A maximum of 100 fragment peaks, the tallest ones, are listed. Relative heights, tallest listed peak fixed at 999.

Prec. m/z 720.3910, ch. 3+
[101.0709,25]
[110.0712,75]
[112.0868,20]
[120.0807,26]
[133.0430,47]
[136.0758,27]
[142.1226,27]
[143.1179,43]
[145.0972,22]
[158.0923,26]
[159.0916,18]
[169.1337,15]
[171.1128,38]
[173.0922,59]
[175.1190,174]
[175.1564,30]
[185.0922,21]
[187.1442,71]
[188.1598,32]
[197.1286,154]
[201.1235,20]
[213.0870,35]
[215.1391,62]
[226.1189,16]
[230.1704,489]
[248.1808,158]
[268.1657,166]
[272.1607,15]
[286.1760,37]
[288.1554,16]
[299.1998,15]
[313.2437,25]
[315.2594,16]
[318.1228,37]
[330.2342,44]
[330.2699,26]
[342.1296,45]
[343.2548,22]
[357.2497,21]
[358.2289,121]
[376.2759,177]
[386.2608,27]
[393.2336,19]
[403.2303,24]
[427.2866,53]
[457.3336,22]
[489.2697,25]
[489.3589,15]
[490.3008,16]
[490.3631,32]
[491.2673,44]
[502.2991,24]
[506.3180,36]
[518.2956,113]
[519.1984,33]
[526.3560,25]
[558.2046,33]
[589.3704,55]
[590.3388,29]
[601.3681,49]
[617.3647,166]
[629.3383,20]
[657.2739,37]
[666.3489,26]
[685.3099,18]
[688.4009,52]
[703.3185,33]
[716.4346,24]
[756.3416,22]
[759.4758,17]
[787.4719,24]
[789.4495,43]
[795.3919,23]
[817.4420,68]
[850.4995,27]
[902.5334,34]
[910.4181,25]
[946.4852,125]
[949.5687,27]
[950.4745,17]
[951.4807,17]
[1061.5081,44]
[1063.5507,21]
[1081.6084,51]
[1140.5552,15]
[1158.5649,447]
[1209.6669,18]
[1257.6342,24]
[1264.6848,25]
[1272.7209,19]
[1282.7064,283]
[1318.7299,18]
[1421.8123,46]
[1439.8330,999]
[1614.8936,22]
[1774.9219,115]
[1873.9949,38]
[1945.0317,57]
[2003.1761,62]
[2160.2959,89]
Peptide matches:
1. ITAVC[+57.0215]K[+229.1629]VPDESEVVVER [very high, 98%]
Modifications: carbamidomethylation on C5 and a TMT 6/10/11-plex tag on K6
Chemical formula: C90[13C]4H160N23[15N]O31S
Calculated mass: 2158.1507 Da
Matched intensity: 42%
Cleavages seen: 13 of 16
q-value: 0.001
Measured neutral mass: 2158.151 Da
Residues the ladder does not order: I1-T2, S11-E12, V15-E16
Assigned peaks:
Imm-R-NH3: 112.0868
Imm-C(cam): 133.0430
y1-NH3: 158.0923
y1: 175.1190
a2: 187.1442
b2-H2O: 197.1286
b2: 215.1391
whole tag: 230.1704
b3-H2O: 268.1657
internal TAV: 272.1607
b3: 286.1760
internal PDE: 342.1296
y3: 403.2303
y4: 502.2991
internal PDESE: 558.2046
y5: 601.3681
internal VC[+57.0215]K[+229.1629]: 617.3647
internal PDESEV: 657.2739
internal AVC[+57.0215]K[+229.1629]: 688.4009
internal VC[+57.0215]K[+229.1629]V: 716.4346
y7: 817.4420
b6: 902.5334
y8: 946.4852
y9: 1061.5081
y10-H2O: 1140.5552
y10: 1158.5649
y11: 1257.6342
y12: 1614.8936
y13: 1774.9219
y14: 1873.9949
y15: 1945.0317

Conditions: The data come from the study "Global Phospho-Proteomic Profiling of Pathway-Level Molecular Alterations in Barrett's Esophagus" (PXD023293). Source organism: Homo sapiens. The protease here was trypsin. Recorded on Q Exactive HF-X. Processing: isotope clusters collapsed and converted to charge 1; other peaks left as measured.